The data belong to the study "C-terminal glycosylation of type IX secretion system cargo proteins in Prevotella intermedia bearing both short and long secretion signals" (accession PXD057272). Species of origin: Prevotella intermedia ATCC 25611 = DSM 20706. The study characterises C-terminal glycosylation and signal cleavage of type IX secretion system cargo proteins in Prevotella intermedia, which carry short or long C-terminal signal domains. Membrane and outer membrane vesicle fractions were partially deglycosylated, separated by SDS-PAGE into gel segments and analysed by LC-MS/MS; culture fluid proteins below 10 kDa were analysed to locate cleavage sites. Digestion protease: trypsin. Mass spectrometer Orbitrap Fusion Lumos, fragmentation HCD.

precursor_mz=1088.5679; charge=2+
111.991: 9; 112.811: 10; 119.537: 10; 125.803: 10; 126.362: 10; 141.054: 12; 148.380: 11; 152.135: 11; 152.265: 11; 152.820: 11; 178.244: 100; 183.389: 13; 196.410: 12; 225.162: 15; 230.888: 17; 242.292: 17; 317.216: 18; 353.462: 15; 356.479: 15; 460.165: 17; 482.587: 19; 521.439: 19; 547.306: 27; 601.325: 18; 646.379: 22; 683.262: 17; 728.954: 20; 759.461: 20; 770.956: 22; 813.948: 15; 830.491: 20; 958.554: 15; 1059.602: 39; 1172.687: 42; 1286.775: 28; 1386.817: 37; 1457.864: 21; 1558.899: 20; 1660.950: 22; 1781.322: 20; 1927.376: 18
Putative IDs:
- DAGDGTTTATILTQAIVTEGLK	secure
Monoisotopic mass: 2175.1271 Da | Explained intensity: 37% | Precursor neutral mass: 2175.121 Da | Cleavage: one end was not made by the enzyme | Residues whose order the peaks leave open: D1-T7, T10-I11, T18-E19, G20-K22
Assignments:
111.991: 9 (n/a); 112.811: 10 (n/a); 119.537: 10 (n/a); 125.803: 10 (n/a); 126.362: 10 (n/a); 141.054: 12 (n/a); 148.380: 11 (n/a); 152.135: 11 (n/a); 152.265: 11 (n/a); 152.820: 11 (n/a); 178.244: 100 (n/a); 183.389: 13 (n/a); 196.410: 12 (n/a); 225.162: 15 (n/a); 230.888: 17 (n/a); 242.292: 17 (n/a); 317.216: 18 (y3); 353.462: 15 (n/a); 356.479: 15 (n/a); 460.165: 17 (n/a); 482.587: 19 (n/a); 521.439: 19 (n/a); 547.306: 27 (y5); 601.325: 18 (n/a); 646.379: 22 (y6); 683.262: 17 (n/a); 728.954: 20 (n/a); 759.461: 20 (y7); 770.956: 22 (y15-18^2); 813.948: 15 (n/a); 830.491: 20 (y8); 958.554: 15 (y9); 1059.602: 39 (y10); 1172.687: 42 (y11); 1286.775: 28 (n/a); 1386.817: 37 (y13); 1457.864: 21 (y14); 1558.899: 20 (y15); 1660.950: 22 (n/a); 1781.322: 20 (n/a); 1927.376: 18 (n/a)